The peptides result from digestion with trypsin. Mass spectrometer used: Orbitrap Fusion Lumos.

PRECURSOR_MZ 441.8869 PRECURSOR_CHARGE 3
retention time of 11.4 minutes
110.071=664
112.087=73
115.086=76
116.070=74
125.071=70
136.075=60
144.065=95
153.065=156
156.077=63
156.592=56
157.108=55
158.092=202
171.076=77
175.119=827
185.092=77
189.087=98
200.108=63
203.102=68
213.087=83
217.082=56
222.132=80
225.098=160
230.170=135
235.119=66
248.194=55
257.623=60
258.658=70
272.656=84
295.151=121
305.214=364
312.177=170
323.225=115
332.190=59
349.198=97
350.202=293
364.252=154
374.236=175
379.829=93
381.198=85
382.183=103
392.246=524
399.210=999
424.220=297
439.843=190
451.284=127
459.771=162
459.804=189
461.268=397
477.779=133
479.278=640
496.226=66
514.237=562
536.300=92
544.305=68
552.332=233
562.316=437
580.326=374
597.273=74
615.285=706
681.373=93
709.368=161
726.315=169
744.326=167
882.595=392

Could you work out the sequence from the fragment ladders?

Precursor m/z = 441.8869, charge = 3+, neutral mass = 1322.639 Da.

y series, read from the C-terminus, beginning at water plus a proton (19.018):
y1 175.119: +156.101 = R
y2 312.177: +137.058 = H
y3 399.210: +87.033 = S
y4 514.237: +115.027 = D
y5 615.285: +101.048 = T
y6 744.326: +129.041 = E
Subtract the last y ion from the whole peptide (MH+): 579.32 = a gap consistent with F + Q, or M(+15.99) + Q, after taking off the terminal +304.21

Reading the b ions from the N-terminus, with a proton (1.007) as the start:
b1 392.246: +391.239 = S with the terminal +304.21
b2 479.278: +87.032 = S
b3 580.326: +101.048 = T
b4 709.368: +129.042 = E

The match is the peptide (+304.21)-SSTETDSHR. Its calculated mass is 1322.639 Da.

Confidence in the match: 0.99
What each peak is: immonium H = 110.071, immonium R-NH3 = 112.087, y2^2 = 156.592, y1-H2O = 157.108, y1-NH3 = 158.092, ST-H2O internal = 171.076, y1 = 175.119, ST internal = 189.087, y3^2 = 200.108, TD internal = 217.082, SH internal = 225.098, y4^2 = 257.623, y2-NH3 = 295.151, whole tag = 305.214, y2 = 312.177, a1 = 364.252, y3-H2O = 381.198, y3-NH3 = 382.183, b1 = 392.246, y3 = 399.210, a2 = 451.284, b2-H2O = 461.268, b2 = 479.278, y4-H2O = 496.226, y4 = 514.237, a3 = 552.332, b3-H2O = 562.316, b3 = 580.326, y5-H2O = 597.273, y5 = 615.285, a4 = 681.373, b4 = 709.368, y6-H2O = 726.315, y6 = 744.326